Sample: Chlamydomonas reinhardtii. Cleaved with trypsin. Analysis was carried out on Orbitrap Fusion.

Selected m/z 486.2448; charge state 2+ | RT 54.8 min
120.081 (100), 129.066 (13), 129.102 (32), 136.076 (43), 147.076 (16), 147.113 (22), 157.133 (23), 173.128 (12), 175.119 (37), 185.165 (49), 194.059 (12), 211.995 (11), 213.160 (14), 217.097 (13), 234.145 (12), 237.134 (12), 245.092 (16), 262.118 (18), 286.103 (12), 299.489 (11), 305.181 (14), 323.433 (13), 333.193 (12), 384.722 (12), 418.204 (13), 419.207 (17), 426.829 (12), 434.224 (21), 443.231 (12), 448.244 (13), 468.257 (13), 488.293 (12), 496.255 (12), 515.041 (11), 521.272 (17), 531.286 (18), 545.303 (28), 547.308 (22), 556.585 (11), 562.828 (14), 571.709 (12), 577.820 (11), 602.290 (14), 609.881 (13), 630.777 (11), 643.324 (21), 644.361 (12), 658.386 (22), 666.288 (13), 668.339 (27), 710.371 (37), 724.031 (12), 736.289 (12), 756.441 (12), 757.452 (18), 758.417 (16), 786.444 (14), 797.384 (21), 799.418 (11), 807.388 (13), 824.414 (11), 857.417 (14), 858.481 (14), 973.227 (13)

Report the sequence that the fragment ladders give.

Precursor m/z 486.2448, charge 2+, neutral mass 970.475 Da.

y ladder, starting at 19.018 for water plus a proton, read from the C-terminus:
y1 147.113: +128.095 = K
y2 234.145: +87.032 = S
y3 305.181: +71.036 = A
y4 434.224: +129.043 = E
y5 547.308: +113.084 = L/I
y6 710.371: +163.063 = Y
y7 824.414: +114.043 = N
The whole peptide (MH+) lies 147.07 above the last y ion, matching F

The matched sequence, FNYLEASK, has a theoretical mass of 970.476 Da. Note that the steps do not separate L from I.

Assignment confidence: 99%
Identified fragments: Imm-F (120.08), y1-H2O (129.10), Imm-Y (136.08), y1 (147.11), y2 (234.15), b2-NH3 (245.09), b2 (262.12), y3 (305.18), y4 (434.22), y5 (547.31), y6 (710.37), y7-NH3 (807.39), y7 (824.41)
Looks chimeric with: KGFYFM(+15.99)EM(+15.99)NTR (3+, m/z 485.88): y1 (175.12), b3 (333.19), b4 (496.26), b5 (643.32), y5 (666.29)